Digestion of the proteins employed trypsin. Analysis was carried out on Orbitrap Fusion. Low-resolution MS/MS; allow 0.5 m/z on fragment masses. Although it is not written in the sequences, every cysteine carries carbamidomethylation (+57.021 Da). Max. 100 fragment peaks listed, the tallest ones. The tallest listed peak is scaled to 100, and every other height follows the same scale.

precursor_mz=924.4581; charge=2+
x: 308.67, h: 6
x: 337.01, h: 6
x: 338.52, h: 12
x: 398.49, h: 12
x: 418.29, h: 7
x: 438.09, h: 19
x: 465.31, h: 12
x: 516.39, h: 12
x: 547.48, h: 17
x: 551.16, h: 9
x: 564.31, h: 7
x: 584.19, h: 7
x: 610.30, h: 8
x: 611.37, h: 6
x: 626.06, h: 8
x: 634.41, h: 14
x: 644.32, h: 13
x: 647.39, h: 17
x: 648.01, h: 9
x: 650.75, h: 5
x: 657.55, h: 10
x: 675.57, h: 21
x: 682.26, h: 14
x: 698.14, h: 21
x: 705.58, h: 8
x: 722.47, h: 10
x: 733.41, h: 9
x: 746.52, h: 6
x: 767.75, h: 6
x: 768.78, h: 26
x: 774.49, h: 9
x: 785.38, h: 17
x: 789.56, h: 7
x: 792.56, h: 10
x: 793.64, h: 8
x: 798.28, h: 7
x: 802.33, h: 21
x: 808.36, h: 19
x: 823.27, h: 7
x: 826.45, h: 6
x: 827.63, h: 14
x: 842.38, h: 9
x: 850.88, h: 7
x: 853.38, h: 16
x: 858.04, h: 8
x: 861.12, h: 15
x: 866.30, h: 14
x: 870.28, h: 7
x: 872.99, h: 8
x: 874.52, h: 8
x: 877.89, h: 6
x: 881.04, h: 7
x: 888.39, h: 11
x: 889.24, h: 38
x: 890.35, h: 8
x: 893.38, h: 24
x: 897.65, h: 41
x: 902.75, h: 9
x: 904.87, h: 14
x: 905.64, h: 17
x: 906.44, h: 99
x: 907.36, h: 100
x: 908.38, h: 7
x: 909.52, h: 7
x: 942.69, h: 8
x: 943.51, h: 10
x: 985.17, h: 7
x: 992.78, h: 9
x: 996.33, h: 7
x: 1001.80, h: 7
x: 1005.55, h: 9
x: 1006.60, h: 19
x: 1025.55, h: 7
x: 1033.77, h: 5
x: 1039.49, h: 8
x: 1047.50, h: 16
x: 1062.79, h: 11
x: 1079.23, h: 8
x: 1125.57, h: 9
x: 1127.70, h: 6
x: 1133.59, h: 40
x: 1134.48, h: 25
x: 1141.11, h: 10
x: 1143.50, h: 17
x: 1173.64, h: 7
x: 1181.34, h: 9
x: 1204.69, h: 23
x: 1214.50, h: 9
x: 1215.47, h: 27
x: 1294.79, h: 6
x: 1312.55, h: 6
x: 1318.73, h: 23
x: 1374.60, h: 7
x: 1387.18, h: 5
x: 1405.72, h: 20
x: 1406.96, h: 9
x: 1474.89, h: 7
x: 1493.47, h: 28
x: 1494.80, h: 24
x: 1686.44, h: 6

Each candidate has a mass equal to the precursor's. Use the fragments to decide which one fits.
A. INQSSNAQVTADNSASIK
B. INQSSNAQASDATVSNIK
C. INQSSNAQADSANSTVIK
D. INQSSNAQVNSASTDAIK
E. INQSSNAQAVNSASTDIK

D
The b and y ions that match come to 10 for A, 10 for B, 8 for C, 15 for D and 10 for E.

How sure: 0.99
Annotation: {"y9": 906.44, "y11": 1133.59, "y11 isotope": 1134.48, "y12": 1204.69, "y13": 1318.73, "y14": 1405.72, "y5": 547.48, "b11": 1143.50, "y6": 634.41, "b6": 644.32, "y8": 792.56, "y10": 1005.55, "b12": 1214.50, "b11-H2O": 1125.57, "y8-H2O": 774.49, "b10-NH3": 1039.49, "y7": 705.58, "a14": 1374.60, "y15-H2O": 1474.89, "b8-NH3": 826.45}